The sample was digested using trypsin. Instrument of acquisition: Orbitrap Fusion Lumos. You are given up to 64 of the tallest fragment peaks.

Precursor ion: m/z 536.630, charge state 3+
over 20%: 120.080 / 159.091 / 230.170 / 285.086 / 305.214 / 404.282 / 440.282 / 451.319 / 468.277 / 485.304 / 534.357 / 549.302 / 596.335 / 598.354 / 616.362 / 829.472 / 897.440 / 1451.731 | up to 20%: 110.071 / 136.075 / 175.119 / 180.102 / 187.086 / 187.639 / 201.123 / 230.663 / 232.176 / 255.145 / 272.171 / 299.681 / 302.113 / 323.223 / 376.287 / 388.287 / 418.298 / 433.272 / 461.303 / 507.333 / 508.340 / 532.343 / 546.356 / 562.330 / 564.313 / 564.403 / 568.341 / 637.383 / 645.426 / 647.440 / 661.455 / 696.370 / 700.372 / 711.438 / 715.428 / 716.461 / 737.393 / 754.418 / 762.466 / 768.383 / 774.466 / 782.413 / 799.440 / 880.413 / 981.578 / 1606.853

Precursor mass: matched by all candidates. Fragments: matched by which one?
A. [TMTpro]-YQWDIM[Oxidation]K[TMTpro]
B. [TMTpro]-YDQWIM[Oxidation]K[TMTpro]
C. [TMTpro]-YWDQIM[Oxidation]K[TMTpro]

A ([TMTpro]-YQWDIM[Oxidation]K[TMTpro]). Matched b and y ion counts: 8 for A, 6 for B and 6 for C.

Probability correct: 99%
Ion assignments: 451.319 y1 | 598.354 y2 | 299.681 y2++ | 711.438 y3 | 468.277 b1 | 596.335 b2 | 782.413 b3 | 897.440 b4 | 534.357 y2-CH4SO | 647.440 y3-CH4SO | 762.466 y4-CH4SO | 880.413 b4-NH3 | 440.282 a1 | 568.341 a2 | 754.418 a3 | 136.075 immonium Y | 159.091 immonium W | 305.214 intact tag